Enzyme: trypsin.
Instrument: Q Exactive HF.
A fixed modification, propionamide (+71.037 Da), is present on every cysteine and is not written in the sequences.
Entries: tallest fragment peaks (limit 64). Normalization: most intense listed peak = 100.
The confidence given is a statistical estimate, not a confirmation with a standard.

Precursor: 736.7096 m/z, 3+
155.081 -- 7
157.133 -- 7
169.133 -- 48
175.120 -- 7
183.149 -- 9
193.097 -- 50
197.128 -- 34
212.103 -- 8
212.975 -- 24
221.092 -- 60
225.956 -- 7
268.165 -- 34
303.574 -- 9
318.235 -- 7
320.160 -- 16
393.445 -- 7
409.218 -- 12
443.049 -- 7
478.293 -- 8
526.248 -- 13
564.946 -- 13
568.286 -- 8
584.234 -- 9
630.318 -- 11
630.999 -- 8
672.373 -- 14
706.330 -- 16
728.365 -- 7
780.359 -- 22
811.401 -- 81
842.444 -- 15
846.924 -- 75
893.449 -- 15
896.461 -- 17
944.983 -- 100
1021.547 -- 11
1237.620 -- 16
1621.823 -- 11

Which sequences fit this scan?
GYVPVAPICTDKINAADYAR - 99%

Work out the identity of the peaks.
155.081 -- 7 unassigned
157.133 -- 7 unassigned
169.133 -- 48 internal-VP-CO
175.120 -- 7 y1
183.149 -- 9 unassigned
193.097 -- 50 a2
197.128 -- 34 internal-VP
212.103 -- 8 unassigned
212.975 -- 24 unassigned
221.092 -- 60 b2
225.956 -- 7 unassigned
268.165 -- 34 internal-PVA
303.574 -- 9 unassigned
318.235 -- 7 unassigned
320.160 -- 16 b3
393.445 -- 7 unassigned
409.218 -- 12 y3
443.049 -- 7 unassigned
478.293 -- 8 unassigned
526.248 -- 13 unassigned
564.946 -- 13 unassigned
568.286 -- 8 unassigned
584.234 -- 9 unassigned
630.318 -- 11 unassigned
630.999 -- 8 unassigned
672.373 -- 14 unassigned
706.330 -- 16 y12 2+
728.365 -- 7 unassigned
780.359 -- 22 y7
811.401 -- 81 y14 2+
842.444 -- 15 unassigned
846.924 -- 75 y15 2+
893.449 -- 15 y8
896.461 -- 17 y16 2+
944.983 -- 100 y17 2+
1021.547 -- 11 y9
1237.620 -- 16 y11
1621.823 -- 11 y14